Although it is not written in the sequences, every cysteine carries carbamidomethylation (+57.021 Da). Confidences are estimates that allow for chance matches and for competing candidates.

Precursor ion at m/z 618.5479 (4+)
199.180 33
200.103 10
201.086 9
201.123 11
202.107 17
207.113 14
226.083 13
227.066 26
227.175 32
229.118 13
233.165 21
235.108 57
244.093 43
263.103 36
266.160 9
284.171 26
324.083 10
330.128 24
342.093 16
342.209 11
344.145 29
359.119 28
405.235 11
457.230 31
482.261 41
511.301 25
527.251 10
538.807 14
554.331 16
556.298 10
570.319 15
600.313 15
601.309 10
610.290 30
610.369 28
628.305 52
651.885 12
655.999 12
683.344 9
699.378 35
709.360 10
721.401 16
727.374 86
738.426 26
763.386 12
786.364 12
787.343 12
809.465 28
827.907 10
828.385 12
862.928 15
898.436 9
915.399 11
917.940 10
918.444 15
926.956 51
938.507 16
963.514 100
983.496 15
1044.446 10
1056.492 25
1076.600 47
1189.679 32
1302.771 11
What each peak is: 284.171 y2; 511.301 y4; 610.369 y5; 738.426 y6; 809.465 y7; 405.235 y7^2; 938.507 y8; 862.928 y15^2; 898.436 y16^2; 926.956 y17^2; 983.496 y18^2; 655.999 y18^3; 244.093 b2; 359.119 b3; 266.160 y2-H2O; 721.401 y6-NH3; 917.940 y17-H2O^2; 918.444 y17-NH3^2; 226.083 b2-H2O; 227.066 b2-NH3; 342.093 b3-NH3; 200.103 GAA internal; 330.128 EAE internal
Ranked matches:
1) DQDFLGAAEKEAEEEAQVNLHK (confidence 99%)
Molecular formula: C105H163N29O40 | Calculated monoisotopic mass: 2470.1612 Da | Precursor error: +0.5 ppm | Share of listed intensity explained: 33% | Backbone bonds with an ion: 12 of 21 | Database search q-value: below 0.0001 | Species: Ectocarpus siliculosus | Order taken from the database: D1-Q2, A8-E14, N19-L20, H21-K22
Further peaks fit a co-eluting peptide: ERPSGTVVDDIIILPEEAVYKK, charge 4, m/z 618.59; its peaks: 628.305 b6; 727.374 b7; 963.514 y8; 1056.492 b10; 1076.600 y9; 1189.679 y10; 1302.771 y11

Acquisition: The sample was taken from Ectocarpus siliculosus. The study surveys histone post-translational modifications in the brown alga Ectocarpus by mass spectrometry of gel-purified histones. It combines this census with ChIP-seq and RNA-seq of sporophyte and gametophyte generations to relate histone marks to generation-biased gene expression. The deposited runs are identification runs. Histones acid-extracted from isolated nuclei, TCA-precipitated, separated on 14% SDS-PAGE; bands excised and digested with trypsin/LysC (or chymotrypsin, ArgC, elastase); nanoLC-MS/MS on Q Exactive HF-X or TripleTOF 6600, Mascot search. Experimental condition: strain: Ec32; material: histones from isolated nuclei; extract: acid-extracted histones, SDS-PAGE gel band, protease digest. Enzyme: trypsin. Fragment spectra were generated by HCD and measured on Q Exactive HF-X.